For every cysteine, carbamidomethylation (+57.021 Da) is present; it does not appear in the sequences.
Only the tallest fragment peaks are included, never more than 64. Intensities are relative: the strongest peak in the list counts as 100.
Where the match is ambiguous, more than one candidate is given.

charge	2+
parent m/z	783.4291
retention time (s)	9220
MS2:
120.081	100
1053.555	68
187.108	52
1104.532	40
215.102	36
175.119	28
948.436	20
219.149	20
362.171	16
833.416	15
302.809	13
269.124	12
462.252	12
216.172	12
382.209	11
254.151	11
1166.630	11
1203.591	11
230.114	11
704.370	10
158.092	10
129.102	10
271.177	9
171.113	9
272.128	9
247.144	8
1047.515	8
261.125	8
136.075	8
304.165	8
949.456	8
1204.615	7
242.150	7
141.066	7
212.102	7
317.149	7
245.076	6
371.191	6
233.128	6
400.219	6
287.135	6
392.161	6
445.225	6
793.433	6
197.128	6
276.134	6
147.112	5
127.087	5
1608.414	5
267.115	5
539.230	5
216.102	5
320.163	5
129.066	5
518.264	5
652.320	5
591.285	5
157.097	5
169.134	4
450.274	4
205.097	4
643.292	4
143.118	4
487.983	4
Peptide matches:
1. LGTQLPYMFIINR | good
PTMs: none; Matched intensity: 39%; Backbone bonds with an ion: 5 of 12; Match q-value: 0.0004; From protein: Type VI secretion system contractile sheath large subunit (PMI0748, B4ET60); Species: Proteus mirabilis; Residues whose order the peaks leave open: L1-G2, T3-Q4, P6-Y7, M8-N12
Fragment assignments:
120.08: imm(F)
136.08: imm(Y)
143.12: a2
158.09: y1-NH3
171.11: b2
175.12: y1
254.15: b3-H2O
269.12: int. GTQ-H2O
287.14: int. GTQ
382.21: b4-H2O
392.16: int. PYM
400.22: b4
539.23: int. PYMF
652.32: int. PYMFI
793.43: y6
1053.56: y8
1166.63: y9
Apparently also in the isolation window: DVFVGVDELEVGMR, charge 2, m/z 782.89; its peaks: b2 215.10, b3 362.17, y4 462.25, b5 518.26, y6 704.37, y7 833.42, y9 1047.52, y10 1104.53

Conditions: Species in the dataset: Candida albicans and Proteus mirabilis HI4320. Recorded for this sample: strain: HI4320; medium: KBM cell culture medium; treatment: none (unconditioned medium); time: 5 h. Protein cleavage by trypsin. Acquisition was done on Q Exactive HF.